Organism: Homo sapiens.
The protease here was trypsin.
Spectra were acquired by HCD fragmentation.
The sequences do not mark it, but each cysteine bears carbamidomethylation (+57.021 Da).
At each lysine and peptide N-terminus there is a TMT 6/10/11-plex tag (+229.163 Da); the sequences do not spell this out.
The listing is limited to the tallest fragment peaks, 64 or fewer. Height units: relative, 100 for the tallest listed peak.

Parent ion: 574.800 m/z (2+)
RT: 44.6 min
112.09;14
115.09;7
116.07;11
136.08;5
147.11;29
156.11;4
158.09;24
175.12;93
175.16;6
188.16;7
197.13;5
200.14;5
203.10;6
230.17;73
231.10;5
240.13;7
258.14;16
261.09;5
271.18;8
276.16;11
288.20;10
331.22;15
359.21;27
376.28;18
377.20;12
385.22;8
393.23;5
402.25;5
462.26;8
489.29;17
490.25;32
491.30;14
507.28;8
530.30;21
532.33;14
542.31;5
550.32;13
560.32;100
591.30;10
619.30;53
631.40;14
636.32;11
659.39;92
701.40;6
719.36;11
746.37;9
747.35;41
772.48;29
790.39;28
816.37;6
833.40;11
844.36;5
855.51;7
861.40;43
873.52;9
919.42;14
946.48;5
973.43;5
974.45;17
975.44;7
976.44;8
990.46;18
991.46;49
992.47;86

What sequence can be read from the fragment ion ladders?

The neutral mass calculated from the precursor m/z 574.800 and charge 2+ is 1147.585 Da.

y series, read from the C-terminus, starting from water plus a proton (19.018):
y1 175.12: +156.10 = R
y2 288.20: +113.08 = L/I
y3 402.25: +114.05 = N
y4 530.30: +128.05 = Q
y6 790.39: +260.09 = a gap, perhaps E + M
Final y -> MH+: 358.20 = E with the terminal +229.16

b series read N-terminus first; origin at a proton (1.007):
b1 359.21: +358.20 = E with the terminal +229.16
b2 490.25: +131.04 = M
b3 619.30: +129.05 = E
b4 747.35: +128.05 = Q
b5 861.40: +114.05 = N
From the last b ion to the whole peptide (MH+ - H2O): 269.18 = a gap, perhaps L/I + R

Peptide matched to the spectrum: EMEQNLR, computed mass 1147.586 Da. The steps do not tell L from I, so the letters chosen there are not shown by the ladders.

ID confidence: 99%
Annotation: immonium R-17 112.09 | y1-17 158.09 | y1 175.12 | tag ion 230.17 | y2-17 271.18 | y2 288.20 | a1 331.22 | b1 359.21 | y3-17 385.22 | y3 402.25 | a2 462.26 | b2 490.25 | y4 530.30 | a3 591.30 | b3 619.30 | a4 719.36 | b4 747.35 | y6 790.39 | a5 833.40 | b5-17 844.36 | b5 861.40